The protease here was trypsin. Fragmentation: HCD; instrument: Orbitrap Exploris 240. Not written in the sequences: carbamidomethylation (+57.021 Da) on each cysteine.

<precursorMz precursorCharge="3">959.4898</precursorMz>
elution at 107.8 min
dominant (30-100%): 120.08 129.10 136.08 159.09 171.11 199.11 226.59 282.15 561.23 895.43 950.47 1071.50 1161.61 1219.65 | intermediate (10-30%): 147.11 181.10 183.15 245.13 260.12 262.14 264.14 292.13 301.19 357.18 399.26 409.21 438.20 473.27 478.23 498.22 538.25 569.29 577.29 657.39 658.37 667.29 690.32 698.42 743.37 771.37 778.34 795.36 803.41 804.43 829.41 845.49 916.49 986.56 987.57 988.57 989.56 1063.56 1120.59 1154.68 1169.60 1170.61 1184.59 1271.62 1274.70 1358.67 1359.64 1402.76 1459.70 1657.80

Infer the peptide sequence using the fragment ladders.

For precursor m/z 959.4898 and charge 3+: neutral mass 2875.448 Da.

Reading the y ions from the C-terminus, with water plus a proton (19.018) as the start:
y1 147.11: +128.09 = K
y2 262.14: +115.03 = D
y3 409.21: +147.07 = F
y4 538.25: +129.04 = E
y5 667.29: +129.04 = E
y6 795.36: +128.07 = Q
y8 1071.50: +276.14 = a mass that would fit L/I + Y
y9 1184.59: +113.09 = L/I
y10 1271.62: +87.03 = S
y11 1358.67: +87.05 = S
y12 1459.70: +101.03 = T
y14 1657.80: +198.10 = a mass that would fit P + T
From: last y ion; to: whole peptide (MH+); difference: 1218.65 = a stretch that the mass alone does not identify

b series, reading in from the N-terminus, initial value a proton (1.007):
b? 690.32: +689.31 = a stretch that the mass alone does not identify
b? 803.41: +113.09 = L/I
b? 950.47: +147.06 = F
b? 1063.56: +113.09 = L/I
b? 1120.59: +57.03 = G
b? 1219.65: +99.06 = V

Reading, N- to C-terminus: <gap 689.31>LFLGV<gap 198.10>TSSL<gap 276.14>QEEFDK (unresolved stretches are given as masses). L stands for leucine or isoleucine, which have the same mass.

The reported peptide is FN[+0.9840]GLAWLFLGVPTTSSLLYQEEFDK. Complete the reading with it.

689.31 = FN[+0.9840]GLAW (calculated 689.317)
198.10 = PT (calculated 198.100)
276.14 = LY (calculated 276.147)
Its calculated mass is 2875.432 Da, and the precursor gives 2875.448.

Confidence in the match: 0.95
Peaks accounted for: 120.08 imm. F, 129.10 y1-H2O, 136.08 imm. Y, 147.11 y1, 159.09 imm. W, 171.11 internal-GL, 181.10 internal-PT-H2O, 199.11 internal-PT, 262.14 y2, 292.13 a3, 357.18 internal-N[+0.9840]GLA, 409.21 y3, 538.25 y4, 667.29 y5, 690.32 b6, 795.36 y6, 803.41 b7, 829.41 y14²⁺, 950.47 b8, 1063.56 b9, 1071.50 y8, 1120.59 b10, 1184.59 y9, 1219.65 b11, 1271.62 y10, 1358.67 y11, 1459.70 y12, 1657.80 y14